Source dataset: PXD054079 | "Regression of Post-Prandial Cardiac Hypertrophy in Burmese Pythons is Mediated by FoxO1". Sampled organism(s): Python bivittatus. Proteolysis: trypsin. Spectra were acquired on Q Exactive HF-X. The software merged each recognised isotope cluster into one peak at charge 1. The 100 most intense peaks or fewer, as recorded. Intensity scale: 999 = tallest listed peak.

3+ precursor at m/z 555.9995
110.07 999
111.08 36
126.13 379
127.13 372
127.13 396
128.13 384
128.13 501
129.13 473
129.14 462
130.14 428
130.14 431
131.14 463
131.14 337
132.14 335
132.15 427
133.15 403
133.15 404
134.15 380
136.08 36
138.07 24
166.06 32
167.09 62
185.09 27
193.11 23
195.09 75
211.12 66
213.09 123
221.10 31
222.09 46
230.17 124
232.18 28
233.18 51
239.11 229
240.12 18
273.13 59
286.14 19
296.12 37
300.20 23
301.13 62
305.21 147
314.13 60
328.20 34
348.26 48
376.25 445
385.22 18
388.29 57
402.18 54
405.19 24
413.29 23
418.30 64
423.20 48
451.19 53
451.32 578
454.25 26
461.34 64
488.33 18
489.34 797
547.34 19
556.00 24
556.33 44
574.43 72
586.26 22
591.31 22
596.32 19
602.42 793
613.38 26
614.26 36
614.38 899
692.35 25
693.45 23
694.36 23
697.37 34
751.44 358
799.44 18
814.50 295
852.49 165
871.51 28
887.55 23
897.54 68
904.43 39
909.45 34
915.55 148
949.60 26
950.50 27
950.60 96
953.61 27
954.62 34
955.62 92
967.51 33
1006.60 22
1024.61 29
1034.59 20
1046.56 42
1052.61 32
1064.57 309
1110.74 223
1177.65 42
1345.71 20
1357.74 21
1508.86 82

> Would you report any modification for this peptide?
Yes: a TMTpro tag on the N-terminus and a TMTpro tag on K9.

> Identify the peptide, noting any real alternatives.
[TMTpro]-AIIPDTHYK[TMTpro]
P(correct): 99%
Could also be: none found

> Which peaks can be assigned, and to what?
110.07 → immonium H
111.08 → immonium H M+1
126.13 → reporter
127.13 → reporter
127.13 → reporter
128.13 → reporter
128.13 → reporter
129.13 → reporter
129.14 → reporter
130.14 → reporter
130.14 → reporter
131.14 → reporter
131.14 → reporter
132.14 → reporter
132.15 → reporter
133.15 → reporter
133.15 → reporter
134.15 → reporter
136.08 → immonium Y
185.09 → internal PD-CO
211.12 → internal TH-CO
213.09 → internal PD
221.10 → internal TH-H2O
239.11 → internal TH
240.12 → internal TH M+1
273.13 → internal HY-CO
296.12 → internal PDT-H2O
301.13 → internal HY
305.21 → cleaved tag
314.13 → internal PDT
348.26 → a1
376.25 → b1
402.18 → internal THY
451.19 → internal PDTH
451.32 → y1
461.34 → a2
489.34 → b2
556.00 → p(3+)
556.33 → p(3+) M+1
574.43 → a3
602.42 → b3
614.26 → internal PDTHY
614.38 → y2
751.44 → y3
814.50 → b5
852.49 → y4
887.55 → a6
897.54 → b6-H2O
915.55 → b6
967.51 → y5
1024.61 → a7
1034.59 → b7-H2O
1046.56 → y6-H2O
1052.61 → b7
1064.57 → y6
1177.65 → y7

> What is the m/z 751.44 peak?
The annotation at m/z 751.44 is y3, which stands for the last 3 residues (HYK), charge 1+.

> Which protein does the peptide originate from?
Titin (TTN, A0A9F5I8Y1), residues 22769 to 22777.

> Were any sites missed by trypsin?
No.